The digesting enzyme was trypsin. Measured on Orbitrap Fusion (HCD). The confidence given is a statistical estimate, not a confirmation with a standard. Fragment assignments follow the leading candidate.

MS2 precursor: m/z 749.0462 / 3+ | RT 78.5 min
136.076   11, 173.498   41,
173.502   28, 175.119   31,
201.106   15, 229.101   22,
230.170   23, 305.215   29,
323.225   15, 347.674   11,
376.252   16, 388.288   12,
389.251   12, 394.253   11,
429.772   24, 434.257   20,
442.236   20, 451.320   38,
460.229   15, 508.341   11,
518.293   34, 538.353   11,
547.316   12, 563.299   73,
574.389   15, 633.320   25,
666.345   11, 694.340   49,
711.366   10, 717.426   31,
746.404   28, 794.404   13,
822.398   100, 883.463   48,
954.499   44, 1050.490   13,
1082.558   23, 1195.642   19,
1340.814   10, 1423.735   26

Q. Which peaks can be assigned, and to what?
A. y(1) +R (175.119); y(3) +LT (389.251); y(4) +E (518.293); y(5) +D (633.320); y(6) +L (746.404); y(7) +H (883.463); y(7) 2+ (442.236); y(8) +A (954.499); y(9) +Q (1082.558); y(10) +L (1195.642); y(12) +PM (1423.735); b(1) +[TMTpro]-E (434.257); b(2) +E (563.299); b(3) +M (694.340); b(4) +Q (822.398); b(6) +PM (1050.490); a(3) (666.345); a(4) (794.404); internal PM-CO (201.106); internal PM (229.101); cleaved tag (305.215)

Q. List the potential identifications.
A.
  [TMTpro]-EEMQPMLQAHLDELTR: 99%

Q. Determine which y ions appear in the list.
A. y1, y3, y4, y5, y6, y7, y8, y9, y10 and y12.